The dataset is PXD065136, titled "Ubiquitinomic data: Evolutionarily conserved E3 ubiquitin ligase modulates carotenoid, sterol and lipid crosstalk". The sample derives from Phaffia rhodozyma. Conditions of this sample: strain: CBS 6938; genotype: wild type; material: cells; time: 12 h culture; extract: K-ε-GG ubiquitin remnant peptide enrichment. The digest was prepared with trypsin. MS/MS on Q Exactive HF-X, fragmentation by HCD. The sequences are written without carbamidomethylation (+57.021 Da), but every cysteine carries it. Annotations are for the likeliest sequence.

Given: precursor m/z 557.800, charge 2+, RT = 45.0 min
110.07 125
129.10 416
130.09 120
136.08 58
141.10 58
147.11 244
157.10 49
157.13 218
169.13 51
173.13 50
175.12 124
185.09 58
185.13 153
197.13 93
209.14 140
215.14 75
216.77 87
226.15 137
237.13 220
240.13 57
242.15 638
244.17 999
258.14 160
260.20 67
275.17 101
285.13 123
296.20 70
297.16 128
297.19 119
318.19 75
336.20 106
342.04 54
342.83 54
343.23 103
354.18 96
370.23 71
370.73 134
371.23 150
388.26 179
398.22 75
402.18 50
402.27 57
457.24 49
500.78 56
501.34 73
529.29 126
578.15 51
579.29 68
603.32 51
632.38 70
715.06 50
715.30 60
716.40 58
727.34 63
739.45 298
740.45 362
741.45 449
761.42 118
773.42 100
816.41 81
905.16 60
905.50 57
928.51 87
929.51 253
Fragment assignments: 147.11 (y_1), 275.17 (y_2), 388.26 (y_3), 501.34 (y_4), 632.38 (y_5), 761.42 (y_6), 354.18 (b_2), 727.34 (b_5), 129.10 (y_1-18), 130.09 (y_1-17), 258.14 (y_2-17), 371.23 (y_3-17)
ID: [Gln->pyro-Glu]-QK[GG]EMILQK
Reliability: 99%
Elemental formula: C48H83N13O15S
Monoisotopic mass: 1113.5852 Da
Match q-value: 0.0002
Organism: Phaffia rhodozyma
Precursor neutral mass: 1113.585 Da